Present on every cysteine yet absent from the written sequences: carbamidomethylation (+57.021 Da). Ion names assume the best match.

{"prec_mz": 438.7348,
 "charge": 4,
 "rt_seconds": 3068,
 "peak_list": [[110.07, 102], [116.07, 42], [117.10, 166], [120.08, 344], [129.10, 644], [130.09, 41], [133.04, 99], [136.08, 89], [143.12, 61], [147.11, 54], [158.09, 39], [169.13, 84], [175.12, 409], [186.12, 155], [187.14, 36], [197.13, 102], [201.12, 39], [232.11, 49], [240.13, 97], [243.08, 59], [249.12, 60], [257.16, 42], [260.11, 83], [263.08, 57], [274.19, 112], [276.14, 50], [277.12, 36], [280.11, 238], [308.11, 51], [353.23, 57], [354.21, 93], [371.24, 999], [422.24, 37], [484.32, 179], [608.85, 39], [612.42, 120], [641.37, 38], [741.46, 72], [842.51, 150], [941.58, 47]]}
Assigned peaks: 175.12 is y1+ +R | 274.19 is y2+ +V | 371.24 is y3+ +P | 186.12 is y3++ | 484.32 is y4+ +I | 612.42 is y5+ +K | 741.46 is y6+ +E | 842.51 is y7+ +T | 941.58 is y8+ +V | 608.85 is y10++ +M(ox)K | 260.11 is b2+ +VC | 158.09 is y1-NH3+ | 257.16 is y2-NH3+ | 353.23 is y3-H2O+ | 354.21 is y3-NH3+ | 232.11 is a2+ | 169.13 is int PV-CO | 197.13 is int PV | 201.12 is int VT | 249.12 is int FE-CO | 276.14 is int M(ox)K | 277.12 is int FE | 280.11 is int CF-CO | 308.11 is int CF | 120.08 is immonium F | 133.04 is immonium C(cam)
First choice: VCFEM(ox)KVTEKIPVR - 0.99
Precursor mass error: -0.5 ppm | Bonds covered: 10 of 13 | Organism: Homo sapiens | Order taken from the database: V1-C2, F3-E4, M5-K6

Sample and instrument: The sample analysed here came from Homo sapiens. The protease here was trypsin. Note that fragmentation was by HCD.